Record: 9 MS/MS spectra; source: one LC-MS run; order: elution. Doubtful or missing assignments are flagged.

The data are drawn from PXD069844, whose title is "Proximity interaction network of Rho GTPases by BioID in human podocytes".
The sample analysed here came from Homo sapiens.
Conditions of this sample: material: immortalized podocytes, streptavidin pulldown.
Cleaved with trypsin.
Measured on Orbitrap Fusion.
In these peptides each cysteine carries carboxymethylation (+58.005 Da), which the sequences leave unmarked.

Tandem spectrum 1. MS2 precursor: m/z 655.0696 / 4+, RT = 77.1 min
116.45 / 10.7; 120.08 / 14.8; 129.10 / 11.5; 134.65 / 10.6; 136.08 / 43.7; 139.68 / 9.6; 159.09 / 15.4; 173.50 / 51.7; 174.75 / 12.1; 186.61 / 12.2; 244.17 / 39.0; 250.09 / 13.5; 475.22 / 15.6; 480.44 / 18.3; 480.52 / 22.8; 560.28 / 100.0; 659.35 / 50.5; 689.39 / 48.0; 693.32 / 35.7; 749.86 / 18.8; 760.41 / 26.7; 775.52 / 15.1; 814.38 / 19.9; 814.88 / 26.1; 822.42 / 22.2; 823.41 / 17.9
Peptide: KSFSKEELM(ox)SSDLEETAGSTSIPK
Posterior probability: 0.90
Peak assignments: 120.08: immonium F, 129.10: y1-H2O, 244.17: y2, 560.28: y11++, 689.39: y7, 693.32: b12++, 749.86: b13++, 760.41: y8, 814.38: b14++, 814.88: b14++ isotope

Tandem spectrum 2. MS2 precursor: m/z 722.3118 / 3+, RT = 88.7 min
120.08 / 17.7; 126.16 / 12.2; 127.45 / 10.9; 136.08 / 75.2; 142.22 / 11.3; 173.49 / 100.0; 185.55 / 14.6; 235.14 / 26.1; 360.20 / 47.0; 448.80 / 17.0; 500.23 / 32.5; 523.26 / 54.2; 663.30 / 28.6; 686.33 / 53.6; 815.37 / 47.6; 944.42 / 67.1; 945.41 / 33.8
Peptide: AHSGFYQDDSLEEYYGQR
Posterior probability: 0.90
Peak assignments: 120.08: immonium F, 136.08: immonium Y, 360.20: y3, 500.23: b5, 523.26: y4, 663.30: b6, 686.33: y5, 815.37: y6, 944.42: y7

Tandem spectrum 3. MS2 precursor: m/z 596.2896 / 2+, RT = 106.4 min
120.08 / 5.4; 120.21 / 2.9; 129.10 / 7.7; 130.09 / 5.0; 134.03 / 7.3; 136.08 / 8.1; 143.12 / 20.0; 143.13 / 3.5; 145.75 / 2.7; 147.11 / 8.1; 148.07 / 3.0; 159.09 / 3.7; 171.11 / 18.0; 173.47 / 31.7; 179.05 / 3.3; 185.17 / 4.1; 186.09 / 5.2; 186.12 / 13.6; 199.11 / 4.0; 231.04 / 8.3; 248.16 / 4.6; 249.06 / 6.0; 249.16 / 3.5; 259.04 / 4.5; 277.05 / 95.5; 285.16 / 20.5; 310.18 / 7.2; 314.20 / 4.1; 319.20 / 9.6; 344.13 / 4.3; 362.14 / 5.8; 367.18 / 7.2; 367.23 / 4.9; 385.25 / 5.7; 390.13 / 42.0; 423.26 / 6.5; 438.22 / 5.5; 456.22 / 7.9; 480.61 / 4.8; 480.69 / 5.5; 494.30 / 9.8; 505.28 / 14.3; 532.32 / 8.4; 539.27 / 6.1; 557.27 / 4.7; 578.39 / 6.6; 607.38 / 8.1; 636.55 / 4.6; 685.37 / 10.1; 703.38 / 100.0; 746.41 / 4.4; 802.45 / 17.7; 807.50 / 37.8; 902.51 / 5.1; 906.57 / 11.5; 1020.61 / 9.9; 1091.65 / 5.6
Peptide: CDLVPTWATK
Posterior probability: 0.99
Peak assignments: 129.10: y1-H2O, 130.09: y1-NH3, 134.03: a1, 147.11: y1, 159.09: immonium W, 199.11: internal-PT, 248.16: y2, 249.06: a2, 259.04: b2-H2O, 277.05: b2, 319.20: y3, 362.14: a3, 390.13: b3, 456.22: internal-PTWA, 505.28: y4, 557.27: internal-PTWAT, 685.37: y6-H2O, 703.38: y6, 802.45: y7
Probable co-eluting peptide: VANVSLLALYK [z=2] - 171.11: b2, 285.16: b3, 310.18: y2, 423.26: y3, 494.30: y4, 607.38: y5, 807.50: y7, 906.57: y8, 1020.61: y9, 1091.65: y10

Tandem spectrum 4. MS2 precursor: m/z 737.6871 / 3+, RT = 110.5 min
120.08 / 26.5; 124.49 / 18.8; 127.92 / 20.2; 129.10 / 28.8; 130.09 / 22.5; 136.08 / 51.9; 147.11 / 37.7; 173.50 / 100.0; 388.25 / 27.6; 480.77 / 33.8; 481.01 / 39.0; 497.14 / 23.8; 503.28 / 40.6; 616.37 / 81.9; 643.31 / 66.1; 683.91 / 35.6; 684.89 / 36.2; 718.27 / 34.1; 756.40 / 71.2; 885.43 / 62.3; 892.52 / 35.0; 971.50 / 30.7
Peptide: ERDLELEM(ox)GDDYILDLQK
Posterior probability: 0.90
Peak assignments: 129.10: y1-H2O, 130.09: y1-NH3, 136.08: immonium Y, 147.11: y1, 388.25: y3, 503.28: y4, 616.37: y5, 643.31: b5, 756.40: b6, 885.43: b7, 892.52: y7

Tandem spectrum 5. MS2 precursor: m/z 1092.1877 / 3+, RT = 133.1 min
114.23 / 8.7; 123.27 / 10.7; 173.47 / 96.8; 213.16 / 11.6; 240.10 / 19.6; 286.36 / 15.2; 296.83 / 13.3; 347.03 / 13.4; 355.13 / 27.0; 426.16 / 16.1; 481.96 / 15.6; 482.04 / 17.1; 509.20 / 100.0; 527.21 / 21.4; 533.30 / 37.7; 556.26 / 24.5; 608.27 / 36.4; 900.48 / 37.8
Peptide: (pyro)-QQDATVEPETEVVGPELPDDLEPQAAPTSTK
Posterior probability: 0.60
Peak assignments: 240.10: b2, 355.13: b3, 426.16: b4, 509.20: b5-H2O, 527.21: b5, 533.30: y5, 608.27: b6-H2O, 900.48: y9

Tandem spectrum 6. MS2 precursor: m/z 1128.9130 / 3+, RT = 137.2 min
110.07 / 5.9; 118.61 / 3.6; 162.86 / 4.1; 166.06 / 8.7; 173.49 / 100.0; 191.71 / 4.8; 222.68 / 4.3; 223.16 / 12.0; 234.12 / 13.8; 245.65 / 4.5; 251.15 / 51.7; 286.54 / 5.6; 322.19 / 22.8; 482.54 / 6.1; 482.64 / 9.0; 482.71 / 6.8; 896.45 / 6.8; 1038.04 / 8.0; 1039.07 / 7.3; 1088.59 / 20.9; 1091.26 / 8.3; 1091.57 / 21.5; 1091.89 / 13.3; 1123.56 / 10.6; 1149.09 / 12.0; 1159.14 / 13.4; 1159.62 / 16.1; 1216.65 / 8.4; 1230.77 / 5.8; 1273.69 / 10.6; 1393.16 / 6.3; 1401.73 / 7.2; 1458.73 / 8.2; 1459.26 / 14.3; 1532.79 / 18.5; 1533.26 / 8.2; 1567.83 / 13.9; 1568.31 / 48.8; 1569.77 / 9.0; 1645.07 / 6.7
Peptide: LHAFDQQLDLELRPDSSFLAPGFTLQNVGR
Posterior probability: 0.90
Peak assignments: 110.07: immonium H, 223.16: a2, 251.15: b2, 322.19: b3, 896.45: b15++, 1038.04: y19++, 1088.59: y10, 1149.09: b20++, 1159.14: y21++, 1159.62: y11, 1216.65: y22++, 1458.73: y26++, 1567.83: y28++, 1568.31: b28-H2O++

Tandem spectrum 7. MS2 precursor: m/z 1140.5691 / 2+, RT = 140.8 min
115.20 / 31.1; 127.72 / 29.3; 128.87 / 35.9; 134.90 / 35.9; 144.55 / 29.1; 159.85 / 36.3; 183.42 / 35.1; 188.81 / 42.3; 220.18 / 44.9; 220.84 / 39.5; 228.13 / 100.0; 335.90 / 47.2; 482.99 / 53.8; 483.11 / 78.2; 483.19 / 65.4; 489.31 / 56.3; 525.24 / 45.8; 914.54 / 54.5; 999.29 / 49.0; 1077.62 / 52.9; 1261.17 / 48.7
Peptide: VQVPNCDEIFYAGTGNLLLR
Posterior probability: 0.60
Peak assignments: 228.13: b2, 914.54: y9, 1077.62: y10

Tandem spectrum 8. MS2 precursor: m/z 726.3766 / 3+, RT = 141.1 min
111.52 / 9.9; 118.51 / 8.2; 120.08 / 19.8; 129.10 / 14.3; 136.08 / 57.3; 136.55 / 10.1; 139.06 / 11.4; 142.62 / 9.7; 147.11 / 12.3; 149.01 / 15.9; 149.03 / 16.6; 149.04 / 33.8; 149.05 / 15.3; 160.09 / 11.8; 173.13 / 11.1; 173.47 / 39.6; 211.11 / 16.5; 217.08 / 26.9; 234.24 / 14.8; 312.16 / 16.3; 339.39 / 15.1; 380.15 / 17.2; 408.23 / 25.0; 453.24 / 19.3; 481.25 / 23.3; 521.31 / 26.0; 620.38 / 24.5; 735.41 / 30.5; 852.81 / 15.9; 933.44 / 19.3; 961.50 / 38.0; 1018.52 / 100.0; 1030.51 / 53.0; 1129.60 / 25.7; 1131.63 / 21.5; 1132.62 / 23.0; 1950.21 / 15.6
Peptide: ATNEGLSLM(ox)LIGPEDVINFK
Posterior probability: 0.90
Peak assignments: 120.08: immonium F, 129.10: y1-H2O, 147.11: y1, 408.23: y3, 481.25: y8++, 521.31: y4, 620.38: y5, 735.41: y6, 933.44: b9, 961.50: y8, 1018.52: y9

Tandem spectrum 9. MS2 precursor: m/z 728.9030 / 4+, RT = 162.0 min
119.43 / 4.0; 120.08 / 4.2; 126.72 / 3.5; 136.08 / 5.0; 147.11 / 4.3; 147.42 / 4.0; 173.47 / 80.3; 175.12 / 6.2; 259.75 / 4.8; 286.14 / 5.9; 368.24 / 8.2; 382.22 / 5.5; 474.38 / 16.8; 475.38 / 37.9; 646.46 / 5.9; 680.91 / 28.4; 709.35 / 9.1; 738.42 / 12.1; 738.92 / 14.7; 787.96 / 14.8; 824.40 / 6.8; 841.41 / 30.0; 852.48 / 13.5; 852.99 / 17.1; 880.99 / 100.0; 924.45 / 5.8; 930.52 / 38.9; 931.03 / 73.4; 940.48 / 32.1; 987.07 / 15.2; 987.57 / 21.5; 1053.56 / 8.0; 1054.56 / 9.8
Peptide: IPTGAEASNVLVGEVDFLERPIIAFVR
Posterior probability: 0.90
Peak assignments: 120.08: immonium F, 175.12: y1, 286.14: internal-VGE, 680.91: y11++, 709.35: b8-H2O, 738.42: y12++, 738.92: y12++ isotope, 787.96: y13++, 841.41: b9, 852.48: y14++, 852.99: y14++ isotope, 880.99: y15++, 930.52: y16++, 931.03: y16++ isotope, 940.48: b10, 987.07: y17++, 987.57: y17++ isotope, 1053.56: b11, 1054.56: b11 isotope